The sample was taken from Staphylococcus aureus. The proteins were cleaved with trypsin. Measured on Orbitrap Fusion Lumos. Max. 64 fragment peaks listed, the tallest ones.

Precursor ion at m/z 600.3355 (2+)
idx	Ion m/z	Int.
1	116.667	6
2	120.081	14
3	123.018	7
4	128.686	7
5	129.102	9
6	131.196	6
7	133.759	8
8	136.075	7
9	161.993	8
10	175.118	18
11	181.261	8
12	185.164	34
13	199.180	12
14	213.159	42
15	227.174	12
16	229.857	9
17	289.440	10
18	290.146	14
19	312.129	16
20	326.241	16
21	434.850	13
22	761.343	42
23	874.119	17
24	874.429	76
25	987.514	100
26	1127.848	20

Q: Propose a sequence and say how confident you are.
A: VIIIELNDDR
Probability: 99%

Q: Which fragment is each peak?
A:
* 175.118 = y1
* 185.164 = a2
* 199.180 = int(II-CO)
* 213.159 = b2
* 227.174 = int(II)
* 290.146 = y2
* 326.241 = b3
* 761.343 = y6
* 874.429 = y7
* 987.514 = y8

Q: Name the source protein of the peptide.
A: Alanine dehydrogenase 1 (ald1, P63478), residues 194 to 203.

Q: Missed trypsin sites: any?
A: No site was missed.